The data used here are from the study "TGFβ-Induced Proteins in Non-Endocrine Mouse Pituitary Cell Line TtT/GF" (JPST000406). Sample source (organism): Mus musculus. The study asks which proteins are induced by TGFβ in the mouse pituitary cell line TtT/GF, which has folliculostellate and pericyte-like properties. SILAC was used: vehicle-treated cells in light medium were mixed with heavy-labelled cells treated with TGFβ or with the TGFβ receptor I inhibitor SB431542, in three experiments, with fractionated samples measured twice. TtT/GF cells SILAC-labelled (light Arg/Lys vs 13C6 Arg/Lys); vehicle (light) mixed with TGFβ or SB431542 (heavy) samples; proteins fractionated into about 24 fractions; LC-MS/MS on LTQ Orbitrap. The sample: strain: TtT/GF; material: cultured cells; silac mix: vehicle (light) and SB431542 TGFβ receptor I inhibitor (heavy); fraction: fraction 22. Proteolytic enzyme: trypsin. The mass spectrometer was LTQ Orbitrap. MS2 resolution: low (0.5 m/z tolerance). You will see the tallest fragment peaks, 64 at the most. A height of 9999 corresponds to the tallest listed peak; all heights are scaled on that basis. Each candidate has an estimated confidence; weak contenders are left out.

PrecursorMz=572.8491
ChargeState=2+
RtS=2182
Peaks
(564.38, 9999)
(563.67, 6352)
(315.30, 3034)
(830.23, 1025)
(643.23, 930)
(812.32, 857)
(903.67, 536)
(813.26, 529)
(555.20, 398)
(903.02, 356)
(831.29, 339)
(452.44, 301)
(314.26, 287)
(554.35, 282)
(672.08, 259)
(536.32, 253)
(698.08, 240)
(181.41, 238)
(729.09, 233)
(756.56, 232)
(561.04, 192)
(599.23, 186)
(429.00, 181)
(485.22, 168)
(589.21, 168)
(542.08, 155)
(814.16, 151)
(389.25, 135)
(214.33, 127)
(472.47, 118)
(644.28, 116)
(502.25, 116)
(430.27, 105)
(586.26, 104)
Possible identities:
1) QIFLGGVDK[Label:13C(6)]R[Label:13C(6)]	99%
Mods: a heavy SILAC label on K9 and a heavy SILAC label on R10
Mass error: +2.9 ppm
Share of listed intensity explained: 50%
Organism: Mus musculus
Fragment annotation: y1 (181.41), y2 (315.30), y6 (643.23), y7 (756.56), y8 (903.67), y8^2 (452.44), b8 (830.23), b8-18 (812.32), prec-18^2 (563.67), y6 iso1 (644.28), b8-18 iso1 (813.26), b8 iso1 (831.29)